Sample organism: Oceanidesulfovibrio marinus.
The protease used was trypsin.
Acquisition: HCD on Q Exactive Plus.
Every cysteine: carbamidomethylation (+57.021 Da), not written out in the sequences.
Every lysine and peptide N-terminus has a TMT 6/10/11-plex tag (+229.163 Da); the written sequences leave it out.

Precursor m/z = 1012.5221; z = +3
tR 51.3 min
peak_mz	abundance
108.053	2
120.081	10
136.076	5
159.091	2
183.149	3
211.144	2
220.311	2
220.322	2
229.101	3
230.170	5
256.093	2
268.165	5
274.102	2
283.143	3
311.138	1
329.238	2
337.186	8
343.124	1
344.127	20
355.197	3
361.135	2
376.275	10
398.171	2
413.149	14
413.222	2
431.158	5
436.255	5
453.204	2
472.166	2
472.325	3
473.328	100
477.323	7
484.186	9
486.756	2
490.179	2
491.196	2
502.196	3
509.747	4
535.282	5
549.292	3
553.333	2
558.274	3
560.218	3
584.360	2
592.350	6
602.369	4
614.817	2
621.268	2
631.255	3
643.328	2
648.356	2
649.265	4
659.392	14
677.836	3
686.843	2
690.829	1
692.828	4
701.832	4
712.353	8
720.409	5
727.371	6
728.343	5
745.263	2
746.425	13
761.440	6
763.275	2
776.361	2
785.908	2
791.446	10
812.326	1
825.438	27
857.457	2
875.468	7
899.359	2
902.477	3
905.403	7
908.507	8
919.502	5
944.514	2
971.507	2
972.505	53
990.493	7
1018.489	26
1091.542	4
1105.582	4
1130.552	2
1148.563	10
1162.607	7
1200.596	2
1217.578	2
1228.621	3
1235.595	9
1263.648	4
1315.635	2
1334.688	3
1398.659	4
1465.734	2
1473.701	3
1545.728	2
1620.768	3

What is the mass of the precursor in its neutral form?
From (m/z − 1.00728) × 3 we get 3034.544 Da.

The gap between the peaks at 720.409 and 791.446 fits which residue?
The observed gap, 71.037, agrees with the residue mass of alanine (A), 71.037.

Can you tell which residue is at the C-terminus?
That is lysine (K).

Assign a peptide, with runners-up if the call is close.
- SSGGEEELPIGSVVMATGWQAQDTK (secure)

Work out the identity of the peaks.
- y1, 376.275
- y2, 477.323
- y3, 592.350
- y4, 720.409
- y5, 791.446
- y6, 919.502
- y7, 1105.582
- y8, 1162.607
- y9, 1263.648
- y10, 1334.688
- y11, 1465.734
- b6, 776.361
- b7, 905.403
- b8, 1018.489
- b10, 1228.621
- y6-NH3, 902.477
- a8, 990.493
- imm W, 159.091
- cleaved tag, 230.170

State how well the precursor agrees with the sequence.
Against the calculated m/z of 1012.5180, the error is +4.0 ppm.